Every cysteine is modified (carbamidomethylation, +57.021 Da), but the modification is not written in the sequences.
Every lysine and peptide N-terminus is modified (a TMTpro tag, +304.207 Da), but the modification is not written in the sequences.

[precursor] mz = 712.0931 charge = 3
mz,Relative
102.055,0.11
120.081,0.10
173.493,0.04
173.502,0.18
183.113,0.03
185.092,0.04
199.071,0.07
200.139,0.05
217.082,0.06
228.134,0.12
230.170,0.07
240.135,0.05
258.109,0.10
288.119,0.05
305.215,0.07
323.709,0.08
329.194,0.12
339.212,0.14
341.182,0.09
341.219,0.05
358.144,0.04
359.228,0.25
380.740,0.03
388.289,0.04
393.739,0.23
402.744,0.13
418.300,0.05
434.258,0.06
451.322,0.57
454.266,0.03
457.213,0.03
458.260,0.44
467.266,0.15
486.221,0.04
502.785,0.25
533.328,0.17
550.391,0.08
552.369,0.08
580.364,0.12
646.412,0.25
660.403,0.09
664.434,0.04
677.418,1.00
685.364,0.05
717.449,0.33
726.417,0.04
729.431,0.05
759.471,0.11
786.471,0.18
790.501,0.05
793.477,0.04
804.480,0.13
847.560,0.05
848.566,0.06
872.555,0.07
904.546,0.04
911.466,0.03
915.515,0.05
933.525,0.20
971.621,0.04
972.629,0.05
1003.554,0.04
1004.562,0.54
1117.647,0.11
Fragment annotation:
- 451.322: y1
- 580.364: y2
- 677.418: y3
- 339.212: y3^2
- 790.501: y4
- 904.546: y5
- 434.258: b1
- 533.328: b2
- 646.412: b3
- 717.449: b4
- 804.480: b5
- 933.525: b6
- 1004.562: b7
- 1117.647: b8
- 786.471: b5-H2O
- 915.515: b6-H2O
- 199.071: internal SE-H2O
- 200.139: internal LN-CO
- 217.082: internal SE
- 228.134: internal LN
- 288.119: internal ASE
- 341.219: internal ILN
- 102.055: imm. E
- 305.215: intact tag
Call: EVLASEAILNIPEK
Certainty: high
Precursor error: +1.5 ppm | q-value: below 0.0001 | Protein match: CWF19-like protein 1 (Cwf19l1, Q8CI33) | Organism: Mus musculus | Measured neutral mass: 2133.257 Da | Residues whose order the peaks leave open: none
Probably mixed in: LGQGVLVQVSPSLVK (3+, m/z 711.45): y2 550.391, b4 660.403, b5 759.471, y5 847.560, b6 872.555, b7 971.621

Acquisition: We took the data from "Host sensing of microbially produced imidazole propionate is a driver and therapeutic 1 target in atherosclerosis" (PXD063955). The specimen is from Mus musculus. Proteins were subjected to digestion with trypsin. Acquired on Orbitrap Fusion with HCD.